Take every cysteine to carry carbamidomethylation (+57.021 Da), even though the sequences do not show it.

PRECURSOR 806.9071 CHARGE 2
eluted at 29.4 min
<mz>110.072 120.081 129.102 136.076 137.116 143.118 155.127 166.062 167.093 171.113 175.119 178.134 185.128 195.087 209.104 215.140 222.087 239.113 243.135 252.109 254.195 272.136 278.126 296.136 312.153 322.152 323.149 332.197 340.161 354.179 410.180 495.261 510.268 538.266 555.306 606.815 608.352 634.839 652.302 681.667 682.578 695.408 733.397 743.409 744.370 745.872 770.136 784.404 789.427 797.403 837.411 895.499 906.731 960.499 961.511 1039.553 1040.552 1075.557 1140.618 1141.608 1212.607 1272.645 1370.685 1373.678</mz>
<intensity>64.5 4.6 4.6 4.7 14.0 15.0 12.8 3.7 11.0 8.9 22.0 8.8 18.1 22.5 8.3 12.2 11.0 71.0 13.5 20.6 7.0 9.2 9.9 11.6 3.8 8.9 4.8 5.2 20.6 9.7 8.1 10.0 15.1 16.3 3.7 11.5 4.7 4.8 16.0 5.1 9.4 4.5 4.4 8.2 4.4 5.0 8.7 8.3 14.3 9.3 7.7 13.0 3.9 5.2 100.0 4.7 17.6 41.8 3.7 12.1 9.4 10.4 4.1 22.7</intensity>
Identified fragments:
m/z 110.07: Imm-H
m/z 120.08: Imm-F
m/z 136.08: Imm-Y
m/z 185.13: y1
m/z 215.14: a2
m/z 243.14: b2
m/z 278.13: SAH-H2O internal
m/z 296.14: SAH internal
m/z 312.15: b3-H2O
m/z 323.15: AHN internal
m/z 332.20: y2
m/z 340.16: NPQ internal
m/z 354.18: PQQ internal
m/z 410.18: SAHN internal
m/z 495.26: y3
m/z 510.27: a5
m/z 538.27: b5
m/z 606.82: y9 2+
m/z 608.35: y4
m/z 652.30: b6
m/z 961.51: y7
m/z 1075.56: y8
m/z 1212.61: y9
m/z 1370.69: y11
ID: LESAHNPQQIYFR(+10.01) (confidence 0.99)
Monoisotopic mass: 1611.8033 Da
Explained intensity: 48%
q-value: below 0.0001
Species: Homo sapiens
Observed mass: 1611.800 Da

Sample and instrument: The sample comes from Homo sapiens. Digestion was done with trypsin. Mass spectrometer: Q Exactive. Fragmentation method: HCD.